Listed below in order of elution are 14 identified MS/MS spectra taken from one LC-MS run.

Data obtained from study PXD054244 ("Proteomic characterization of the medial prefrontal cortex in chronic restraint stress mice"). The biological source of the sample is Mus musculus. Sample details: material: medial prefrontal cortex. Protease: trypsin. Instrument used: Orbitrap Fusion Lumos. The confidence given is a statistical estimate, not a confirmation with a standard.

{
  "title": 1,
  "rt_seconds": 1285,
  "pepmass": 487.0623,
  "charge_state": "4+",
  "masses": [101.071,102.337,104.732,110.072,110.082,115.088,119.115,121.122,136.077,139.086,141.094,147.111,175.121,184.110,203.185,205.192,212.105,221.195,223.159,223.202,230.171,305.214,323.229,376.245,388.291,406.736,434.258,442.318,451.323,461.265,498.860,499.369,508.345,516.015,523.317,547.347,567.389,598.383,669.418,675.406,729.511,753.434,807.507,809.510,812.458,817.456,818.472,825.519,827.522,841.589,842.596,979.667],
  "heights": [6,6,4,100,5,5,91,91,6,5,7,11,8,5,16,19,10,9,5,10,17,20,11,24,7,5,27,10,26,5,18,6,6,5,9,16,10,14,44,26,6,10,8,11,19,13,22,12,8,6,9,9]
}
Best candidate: (tmtpro)-EIQHHLK(tmtpro)K(tmtpro) (0.99)
Formula: C70[13C]21H152N18[15N]6O21
Observed mass: 1944.220 Da
Assigned peaks: 110.072 = imm(H), 434.258 = b1, 451.323 = y1, 675.406 = b3, 305.214 = tag ion, 812.458 = b4, 498.860 = y3++, 547.347 = b2, 442.318 = y2++, 567.389 = y4++, 101.071 = imm(Q), 406.736 = b4++

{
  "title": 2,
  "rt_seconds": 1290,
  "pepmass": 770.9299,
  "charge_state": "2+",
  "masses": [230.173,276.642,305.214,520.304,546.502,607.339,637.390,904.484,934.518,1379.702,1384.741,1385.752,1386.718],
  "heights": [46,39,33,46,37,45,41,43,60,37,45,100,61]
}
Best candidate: (tmtpro)-GASSPAEGEK(tmtpro) (0.90)
Formula: C53[13C]14H111N13[15N]4O23
Source protein: Potassium voltage-gated channel subfamily KQT member 3 (Kcnq3, Q8K3F6)
Protein's organism: Mus musculus
Observed mass: 1539.845 Da
Assigned peaks: 934.518 = y6, 520.304 = b3, 607.339 = b4, 904.484 = b7, 637.390 = y3, 305.214 = tag ion

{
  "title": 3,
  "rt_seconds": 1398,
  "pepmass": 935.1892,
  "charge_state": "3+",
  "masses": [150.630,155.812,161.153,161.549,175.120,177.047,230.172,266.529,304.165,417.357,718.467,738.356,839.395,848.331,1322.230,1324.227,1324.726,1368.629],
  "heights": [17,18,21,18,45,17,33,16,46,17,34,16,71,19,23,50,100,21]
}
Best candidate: (tmtpro)-K(tmtpro)K(tmtpro)HEAIETDTAAYEER (0.90)
Formula: C104[13C]21H202N26[15N]6O39
Source protein: Spectrin beta chain, erythrocytic (Sptb, P15508)
Protein's organism: Mus musculus
Observed mass: 2802.546 Da
Assigned peaks: 839.395 = y7, 304.165 = y2, 175.120 = y1, 718.467 = b4++, 1368.629 = y12, 738.356 = y6

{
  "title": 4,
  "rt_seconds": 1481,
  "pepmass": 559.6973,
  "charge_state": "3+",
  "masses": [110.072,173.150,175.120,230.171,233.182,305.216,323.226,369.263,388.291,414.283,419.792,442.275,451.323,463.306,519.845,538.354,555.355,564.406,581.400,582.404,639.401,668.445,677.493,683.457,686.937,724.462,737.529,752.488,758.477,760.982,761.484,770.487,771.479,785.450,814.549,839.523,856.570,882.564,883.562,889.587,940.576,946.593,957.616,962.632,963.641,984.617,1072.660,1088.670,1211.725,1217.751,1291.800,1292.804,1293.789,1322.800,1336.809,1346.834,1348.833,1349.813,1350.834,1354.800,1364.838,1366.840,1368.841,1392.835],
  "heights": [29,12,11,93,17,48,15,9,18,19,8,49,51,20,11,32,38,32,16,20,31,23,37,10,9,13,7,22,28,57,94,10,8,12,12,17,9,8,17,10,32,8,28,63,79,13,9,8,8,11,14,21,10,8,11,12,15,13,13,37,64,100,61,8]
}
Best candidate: (tmtpro)-K(tmtpro)TSLTSK(tmtpro) (0.90)
Formula: C56[13C]21H136N12[15N]6O21
Observed mass: 1676.070 Da
Assigned peaks: 451.323 = y1, 305.216 = tag ion, 940.576 = y6, 538.354 = y2, 639.401 = y3, 752.488 = y4, 463.306 = b3++, 839.523 = y5, 519.845 = b4++, 369.263 = b1++, 419.792 = b2++, 737.529 = b1

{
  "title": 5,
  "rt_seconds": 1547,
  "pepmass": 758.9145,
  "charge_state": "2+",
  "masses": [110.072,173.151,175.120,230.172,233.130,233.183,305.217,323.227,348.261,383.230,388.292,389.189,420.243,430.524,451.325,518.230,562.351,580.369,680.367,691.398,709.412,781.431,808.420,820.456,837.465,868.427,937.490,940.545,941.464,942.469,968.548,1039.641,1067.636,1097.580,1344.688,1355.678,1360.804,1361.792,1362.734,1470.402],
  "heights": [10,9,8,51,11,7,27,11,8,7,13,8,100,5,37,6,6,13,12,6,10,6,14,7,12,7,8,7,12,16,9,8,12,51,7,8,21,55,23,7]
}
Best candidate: (tmtpro)-DPYQEEK(tmtpro) (0.99)
Formula: C55[13C]14H107N11[15N]4O22
Source protein: Lysosomal acid phosphatase (Acp2, P24638)
Protein's organism: Mus musculus
Observed mass: 1515.814 Da
Assigned peaks: 420.243 = b1, 1097.580 = y6, 451.325 = y1, 305.217 = tag ion, 808.420 = b4, 580.369 = y2, 837.465 = y4, 680.367 = b3, 709.412 = y3, 820.456 = y4-NH3, 562.351 = y2-H2O, 518.230 = internal PYQE, 691.398 = y3-H2O

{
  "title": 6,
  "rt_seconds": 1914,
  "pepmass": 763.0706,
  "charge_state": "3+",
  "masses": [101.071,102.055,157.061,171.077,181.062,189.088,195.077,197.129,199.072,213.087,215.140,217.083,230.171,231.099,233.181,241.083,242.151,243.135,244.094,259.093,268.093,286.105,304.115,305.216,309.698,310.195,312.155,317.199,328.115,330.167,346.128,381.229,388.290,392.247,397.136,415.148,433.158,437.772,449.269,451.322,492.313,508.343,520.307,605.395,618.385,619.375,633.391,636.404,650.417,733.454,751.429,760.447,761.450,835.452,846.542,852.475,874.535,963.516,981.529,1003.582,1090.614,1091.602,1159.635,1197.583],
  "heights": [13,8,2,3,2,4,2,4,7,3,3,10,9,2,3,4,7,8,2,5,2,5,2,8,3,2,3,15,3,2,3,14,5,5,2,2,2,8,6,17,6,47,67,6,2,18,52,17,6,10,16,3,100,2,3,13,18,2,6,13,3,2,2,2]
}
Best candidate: (tmtpro)-SGALQIESSEETDQGK(tmtpro) (0.99)
Formula: C83[13C]14H161N21[15N]4O37
Source protein: Receptor-type tyrosine-protein phosphatase S (Ptprs, B0V2N1)
Protein's organism: Mus musculus
Observed mass: 2286.190 Da
Assigned peaks: 761.450 = b5, 520.307 = b3, 633.391 = b4, 508.343 = y2, 874.535 = b6, 619.375 = y3-NH3, 636.404 = y3, 451.322 = y1, 751.429 = y4, 1003.582 = b7, 101.071 = imm(Q), 852.475 = y5, 217.083 = internal ES, 733.454 = a5, 102.055 = imm(E), 243.135 = internal IE, 305.216 = tag ion, 199.072 = internal ES-H2O, 242.151 = internal LQ, 449.269 = b2, 981.529 = y6, 492.313 = a3, 605.395 = a4, 286.105 = internal ESS-H2O, 259.093 = internal EE, 392.247 = b1, 189.088 = internal ES-CO, 241.083 = internal EE-H2O, 1090.614 = b8, 312.155 = internal IES-H2O, 846.542 = a6, 213.087 = internal ET-H2O, 328.115 = internal SEE-H2O, 346.128 = internal SEE, 215.140 = internal IE-CO, 963.516 = y6-H2O, 835.452 = y5-NH3, 231.099 = internal ET, 304.115 = internal ESS, 330.167 = internal IES, 244.094 = internal DQ, 433.158 = internal ESSE, 310.195 = y3-NH3++, 1159.635 = b9-H2O

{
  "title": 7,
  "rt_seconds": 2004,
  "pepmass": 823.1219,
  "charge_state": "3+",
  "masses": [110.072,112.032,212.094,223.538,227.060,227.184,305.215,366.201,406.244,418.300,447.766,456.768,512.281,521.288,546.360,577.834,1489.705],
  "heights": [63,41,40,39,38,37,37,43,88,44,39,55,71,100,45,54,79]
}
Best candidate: (tmtpro)-LQHQTELTNQLEYNK(tmtpro) (0.90)
Formula: C96[13C]14H177N25[15N]4O34
Source protein: Serine/threonine-protein kinase TAO1 (Taok1, Q5F2E8)
Protein's organism: Mus musculus
Observed mass: 2466.344 Da
Assigned peaks: 521.288 = b6++, 406.244 = b4++, 512.281 = b6-H2O++, 110.072 = imm(H), 456.768 = b5++, 577.834 = b7++, 546.360 = b2, 418.300 = b1, 447.766 = b5-H2O++, 305.215 = tag ion

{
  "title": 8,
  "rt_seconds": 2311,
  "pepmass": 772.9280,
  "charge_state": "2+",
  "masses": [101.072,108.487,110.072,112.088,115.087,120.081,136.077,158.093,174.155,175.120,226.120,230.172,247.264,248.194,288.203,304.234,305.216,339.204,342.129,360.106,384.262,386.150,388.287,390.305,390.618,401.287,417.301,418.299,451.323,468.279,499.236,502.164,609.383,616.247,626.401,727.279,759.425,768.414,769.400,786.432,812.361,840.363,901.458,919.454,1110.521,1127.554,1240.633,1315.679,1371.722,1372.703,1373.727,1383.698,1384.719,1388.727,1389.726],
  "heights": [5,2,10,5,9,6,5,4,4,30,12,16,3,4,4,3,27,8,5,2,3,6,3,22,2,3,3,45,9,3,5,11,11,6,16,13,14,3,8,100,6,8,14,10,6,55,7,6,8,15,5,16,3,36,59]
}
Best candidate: (tmtpro)-LPEDC(cam)PQLLR (0.99)
Formula: C61[13C]7H114N16[15N]2O20S
Source protein: Plexin-A4 (Plxna4, Q80UG2)
Protein's organism: Mus musculus
Observed mass: 1543.841 Da
Assigned peaks: 786.432 = y6, 1127.554 = y9, 418.299 = b1, 175.120 = y1, 305.216 = tag ion, 390.305 = a1, 626.401 = y5, 901.458 = y7, 759.425 = b4, 226.120 = internal PQ, 502.164 = internal PEDC(cam), 919.454 = b5, 339.204 = internal PQL, 769.400 = y6-NH3, 1240.633 = b8-NH3, 386.150 = internal C(cam)PQ, 1110.521 = y9-NH3, 342.129 = internal PED, 101.072 = imm(Q), 499.236 = internal C(cam)PQL, 112.088 = imm(R-NH3), 288.203 = y2, 158.093 = y1-NH3, 401.287 = y3, 384.262 = y3-NH3

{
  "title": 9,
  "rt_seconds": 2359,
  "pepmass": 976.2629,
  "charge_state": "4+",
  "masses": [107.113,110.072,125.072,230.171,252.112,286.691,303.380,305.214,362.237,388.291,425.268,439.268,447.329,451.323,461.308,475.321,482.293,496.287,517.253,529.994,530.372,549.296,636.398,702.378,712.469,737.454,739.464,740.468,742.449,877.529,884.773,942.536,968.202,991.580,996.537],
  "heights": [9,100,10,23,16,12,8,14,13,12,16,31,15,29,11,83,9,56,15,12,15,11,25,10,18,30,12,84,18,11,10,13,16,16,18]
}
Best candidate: (tmtpro)-GLPPAHNPWEPK(tmtpro)PDWAC(cam)SGSLGSDTGQK(tmtpro) (0.90)
Formula: C155[13C]21H268N40[15N]6O51S
Source protein: Na(+)/H(+) exchange regulatory cofactor NHE-RF2 (Nherf2, Q9JHL1)
Protein's organism: Mus musculus
Observed mass: 3901.022 Da
Assigned peaks: 110.072 = imm(H), 740.468 = b5, 475.321 = b2, 496.287 = b7++, 439.268 = b6++, 737.454 = y4, 451.323 = y1, 636.398 = y3, 742.449 = internal PK(tmtpro)PD, 996.537 = y7, 712.469 = a5, 991.580 = b7, 252.112 = internal HN, 517.253 = internal PPAHN, 447.329 = a2, 305.214 = tag ion, 362.237 = b1, 877.529 = b6, 702.378 = b10++

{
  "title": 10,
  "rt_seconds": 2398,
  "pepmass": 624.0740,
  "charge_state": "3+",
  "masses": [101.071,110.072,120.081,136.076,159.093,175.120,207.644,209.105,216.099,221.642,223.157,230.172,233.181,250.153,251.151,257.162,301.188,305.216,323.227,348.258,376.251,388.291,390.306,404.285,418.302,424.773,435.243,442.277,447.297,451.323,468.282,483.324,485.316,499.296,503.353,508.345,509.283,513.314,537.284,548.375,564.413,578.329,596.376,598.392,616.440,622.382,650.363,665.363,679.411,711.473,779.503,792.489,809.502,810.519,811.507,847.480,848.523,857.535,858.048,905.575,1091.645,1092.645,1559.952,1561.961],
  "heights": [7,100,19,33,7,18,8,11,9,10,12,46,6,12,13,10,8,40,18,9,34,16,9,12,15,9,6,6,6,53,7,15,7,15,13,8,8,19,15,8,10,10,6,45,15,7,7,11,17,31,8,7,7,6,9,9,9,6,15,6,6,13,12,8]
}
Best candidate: (tmtpro)-IK(tmtpro)DLLGNGK(tmtpro) (0.90)
Formula: C66[13C]21H151N15[15N]6O22
Source protein: Glucose 1,6-bisphosphate synthase (Pgm2l1, Q8CAA7)
Protein's organism: Mus musculus
Observed mass: 1869.200 Da
Assigned peaks: 451.323 = y1, 305.216 = tag ion, 679.411 = y4, 483.324 = b3++, 418.302 = b1, 390.306 = a1, 508.345 = y2, 792.489 = y5, 622.382 = y3, 905.575 = y6

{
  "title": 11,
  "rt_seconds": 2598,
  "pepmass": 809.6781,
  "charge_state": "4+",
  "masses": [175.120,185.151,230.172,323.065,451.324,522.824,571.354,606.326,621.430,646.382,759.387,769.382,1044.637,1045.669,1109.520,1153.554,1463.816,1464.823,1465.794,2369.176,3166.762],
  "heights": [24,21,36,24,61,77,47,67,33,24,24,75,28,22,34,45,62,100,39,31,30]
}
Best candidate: (tmtpro)-WDYPEGTPSGGSSTLPSAPPPASAGLK(tmtpro) (0.90)
Formula: C133[13C]14H225N31[15N]4O46
Source protein: Negative regulator of P-body association (Nbdy, A0A0N4SUI7)
Protein's organism: Mus musculus
Observed mass: 3234.683 Da
Assigned peaks: 522.824 = y8++, 769.382 = b3, 606.326 = b2, 451.324 = y1, 571.354 = y9++, 1153.554 = b7, 621.430 = y3, 1044.637 = y8

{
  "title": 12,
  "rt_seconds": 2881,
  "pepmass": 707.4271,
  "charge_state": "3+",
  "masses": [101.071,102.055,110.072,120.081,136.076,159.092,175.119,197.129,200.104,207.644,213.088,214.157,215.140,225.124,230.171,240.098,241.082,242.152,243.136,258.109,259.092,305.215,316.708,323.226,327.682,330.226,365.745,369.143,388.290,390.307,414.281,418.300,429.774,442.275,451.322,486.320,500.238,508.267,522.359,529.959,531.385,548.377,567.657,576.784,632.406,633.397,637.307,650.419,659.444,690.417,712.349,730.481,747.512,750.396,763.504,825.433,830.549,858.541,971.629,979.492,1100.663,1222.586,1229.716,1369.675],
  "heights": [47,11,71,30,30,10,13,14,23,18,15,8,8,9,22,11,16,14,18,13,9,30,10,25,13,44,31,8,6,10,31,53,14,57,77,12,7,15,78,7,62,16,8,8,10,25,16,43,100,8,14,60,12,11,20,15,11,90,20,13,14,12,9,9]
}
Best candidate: (tmtpro)-LLQAQLEEQLQAK(tmtpro) (0.99)
Formula: C82[13C]14H164N20[15N]4O28
Source protein: Rootletin (Crocc, Q8CJ40)
Protein's organism: Mus musculus
Observed mass: 2119.259 Da
Assigned peaks: 659.444 = b3, 858.541 = b5, 522.359 = y2, 451.322 = y1, 531.385 = b2, 730.481 = b4, 418.300 = b1, 101.071 = imm(Q), 650.419 = y3, 305.215 = tag ion, 633.397 = y3-NH3, 200.104 = internal QA, 971.629 = b6, 763.504 = y4, 243.136 = internal LE, 241.082 = internal EE-H2O, 1100.663 = b7, 242.152 = internal LQ, 258.109 = internal EQ, 830.549 = a5, 102.055 = imm(E), 240.098 = internal EQ-H2O, 632.406 = y3-H2O, 390.307 = a1, 225.124 = internal LE-H2O, 1229.716 = b8, 259.092 = internal EE, 214.157 = internal LQ-CO, 215.140 = internal LE-CO, 500.238 = internal QLEE

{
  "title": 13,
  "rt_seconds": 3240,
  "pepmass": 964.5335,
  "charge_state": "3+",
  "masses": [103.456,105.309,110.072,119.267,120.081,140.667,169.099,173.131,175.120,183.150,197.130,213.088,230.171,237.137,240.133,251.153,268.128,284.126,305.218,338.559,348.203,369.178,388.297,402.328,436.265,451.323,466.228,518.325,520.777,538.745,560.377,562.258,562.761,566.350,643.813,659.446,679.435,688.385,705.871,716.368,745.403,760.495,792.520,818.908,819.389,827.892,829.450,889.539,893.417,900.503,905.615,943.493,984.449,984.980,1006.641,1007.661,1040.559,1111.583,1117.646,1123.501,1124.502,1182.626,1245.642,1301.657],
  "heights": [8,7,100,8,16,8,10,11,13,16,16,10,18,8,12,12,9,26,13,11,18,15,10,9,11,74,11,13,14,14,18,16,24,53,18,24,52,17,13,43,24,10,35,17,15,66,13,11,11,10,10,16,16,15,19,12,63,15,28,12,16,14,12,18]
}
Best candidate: (tmtpro)-AALVTELDPADPVLAAPPTPAAPFSR (0.90)
Formula: C126[13C]7H212N30[15N]2O39
Source protein: Serine/threonine-protein kinase LMTK1 (Aatk, Q80YE4)
Protein's organism: Mus musculus
Observed mass: 2890.579 Da
Assigned peaks: 1040.559 = y10, 1117.646 = b8, 284.126 = internal DPA, 659.446 = b4, 745.403 = y7, 560.377 = b3, 943.493 = y9, 120.081 = imm(F), 1111.583 = y11, 520.777 = y10++, 1182.626 = y12, 175.120 = y1, 305.218 = tag ion, 240.133 = internal AAP, 889.539 = b6, 760.495 = b5

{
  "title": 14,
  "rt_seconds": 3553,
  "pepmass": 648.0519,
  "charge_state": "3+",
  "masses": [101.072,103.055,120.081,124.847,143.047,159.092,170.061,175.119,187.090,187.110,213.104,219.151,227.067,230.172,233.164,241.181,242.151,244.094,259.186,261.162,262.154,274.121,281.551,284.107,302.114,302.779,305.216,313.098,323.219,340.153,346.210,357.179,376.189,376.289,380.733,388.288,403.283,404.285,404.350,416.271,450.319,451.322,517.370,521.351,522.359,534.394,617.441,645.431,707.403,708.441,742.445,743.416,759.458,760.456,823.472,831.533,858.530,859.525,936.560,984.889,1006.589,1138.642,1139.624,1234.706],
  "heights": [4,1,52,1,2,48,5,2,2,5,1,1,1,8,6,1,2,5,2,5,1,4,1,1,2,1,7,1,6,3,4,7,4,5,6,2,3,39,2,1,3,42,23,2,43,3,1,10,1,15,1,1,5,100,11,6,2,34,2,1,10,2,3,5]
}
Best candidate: (tmtpro)-VLQDVFLDWAK(tmtpro) (0.99)
Formula: C80[13C]14H146N16[15N]4O23
Source protein: Cholesterol 24-hydroxylase (Cyp46a1, Q9WVK8)
Protein's organism: Mus musculus
Observed mass: 1941.134 Da
Assigned peaks: 760.456 = b4, 120.081 = imm(F), 159.092 = imm(W), 522.359 = y2, 451.322 = y1, 404.285 = b1, 859.525 = b5, 517.370 = b2, 708.441 = y3, 823.472 = y4, 1006.589 = b6, 645.431 = b3, 357.179 = internal LQD, 305.216 = tag ion, 831.533 = a5, 233.164 = internal FL-CO, 376.289 = a1, 1234.706 = b8, 244.094 = internal QD, 261.162 = internal FL, 376.189 = internal FLD, 346.210 = y3-NH3++, 101.072 = imm(Q), 274.121 = internal DW-CO, 936.560 = y5, 302.114 = internal DW, 242.151 = internal LQ, 742.445 = b4-H2O